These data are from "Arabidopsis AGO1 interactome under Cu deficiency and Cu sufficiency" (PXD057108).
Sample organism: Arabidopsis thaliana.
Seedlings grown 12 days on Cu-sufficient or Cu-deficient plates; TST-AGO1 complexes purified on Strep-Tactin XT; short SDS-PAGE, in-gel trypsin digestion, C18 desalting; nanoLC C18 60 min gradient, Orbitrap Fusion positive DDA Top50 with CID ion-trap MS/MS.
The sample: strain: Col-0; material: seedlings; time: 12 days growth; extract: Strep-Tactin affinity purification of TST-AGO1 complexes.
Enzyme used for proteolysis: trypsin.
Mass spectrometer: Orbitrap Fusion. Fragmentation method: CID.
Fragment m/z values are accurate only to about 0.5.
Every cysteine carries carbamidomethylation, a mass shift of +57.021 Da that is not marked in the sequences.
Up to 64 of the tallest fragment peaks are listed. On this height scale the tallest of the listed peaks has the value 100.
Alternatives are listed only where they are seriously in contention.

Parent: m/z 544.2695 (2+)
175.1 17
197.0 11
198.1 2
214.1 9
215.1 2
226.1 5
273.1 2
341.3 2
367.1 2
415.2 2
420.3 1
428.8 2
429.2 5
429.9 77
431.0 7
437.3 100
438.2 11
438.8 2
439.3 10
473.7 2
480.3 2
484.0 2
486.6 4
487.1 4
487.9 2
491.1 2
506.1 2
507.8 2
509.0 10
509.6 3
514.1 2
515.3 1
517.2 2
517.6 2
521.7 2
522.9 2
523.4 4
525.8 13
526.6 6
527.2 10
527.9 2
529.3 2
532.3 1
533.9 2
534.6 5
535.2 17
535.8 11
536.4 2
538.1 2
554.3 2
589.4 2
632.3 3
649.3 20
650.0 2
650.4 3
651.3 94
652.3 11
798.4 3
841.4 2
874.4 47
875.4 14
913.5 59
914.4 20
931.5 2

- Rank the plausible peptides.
  GRPQPDFDR
Chance of being right: 99%
Other contenders: none

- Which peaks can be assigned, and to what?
  y1 = 175.1 | b2-NH3 = 197.0 | b2 = 214.1 | y3 = 437.3 | y3 iso1 = 438.2 | b4 = 439.3 | y5-NH3 = 632.3 | y5 = 649.3 | b6 = 651.3 | b6 iso1 = 652.3 | b7 = 798.4 | y7 = 874.4 | y7 iso1 = 875.4 | b8 = 913.5 | b8 iso1 = 914.4

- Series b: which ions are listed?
  b2, b4, b6, b7 and b8.

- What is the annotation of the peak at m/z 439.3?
  It is b4 at m/z 439.3: the first 4 residues (GRPQ), charge 1+.

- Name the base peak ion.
  m/z 437.3 corresponds to y3, i.e. the last 3 residues (FDR), charge 1+.